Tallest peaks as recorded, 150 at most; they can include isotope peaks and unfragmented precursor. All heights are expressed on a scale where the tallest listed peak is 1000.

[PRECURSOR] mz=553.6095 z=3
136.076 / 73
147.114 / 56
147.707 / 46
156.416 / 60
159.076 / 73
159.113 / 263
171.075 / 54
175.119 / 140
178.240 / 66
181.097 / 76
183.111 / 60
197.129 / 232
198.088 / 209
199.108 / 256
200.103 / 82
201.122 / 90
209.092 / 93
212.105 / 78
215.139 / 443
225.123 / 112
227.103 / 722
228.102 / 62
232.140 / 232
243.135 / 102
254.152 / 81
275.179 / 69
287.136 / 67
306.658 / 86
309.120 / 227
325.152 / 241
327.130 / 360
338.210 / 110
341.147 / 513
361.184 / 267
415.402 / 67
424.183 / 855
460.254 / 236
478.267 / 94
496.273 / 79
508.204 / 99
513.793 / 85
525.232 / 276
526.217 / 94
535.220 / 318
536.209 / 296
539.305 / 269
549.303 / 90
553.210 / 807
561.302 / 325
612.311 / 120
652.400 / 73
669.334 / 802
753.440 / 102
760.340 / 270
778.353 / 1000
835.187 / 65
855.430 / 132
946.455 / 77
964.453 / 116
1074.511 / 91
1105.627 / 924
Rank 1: (-18.01)-EILGTAQSVGC(+57.02)TVEGR - about even, 55%
Observed mass: 1657.807 Da
Interpreted peaks:
y7	778.353
y5	561.302
y7-H2O	760.340
y3	361.184
y4	460.254
a2	197.129
y2	232.140
y1	175.119
y9	964.453
b2	225.123
b3	338.210
b5-H2O	478.267
y10-H2O	1074.511
b6-H2O	549.303
b5	496.273
y9-H2O	946.455
y3^2	181.097
int. AQS	287.136

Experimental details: Species listed for the study: Spodoptera frugiperda and Trichoplusia ni. Sample conditions: strain: High Five; material: cells; extract: tryptic peptides, high pH reversed-phase prefractionated; method: MaxQuant Andromeda peak list, HCD FTMS. The peptides result from digestion with trypsin. Fragments with a clear isotope pattern were recalculated as singly charged ions.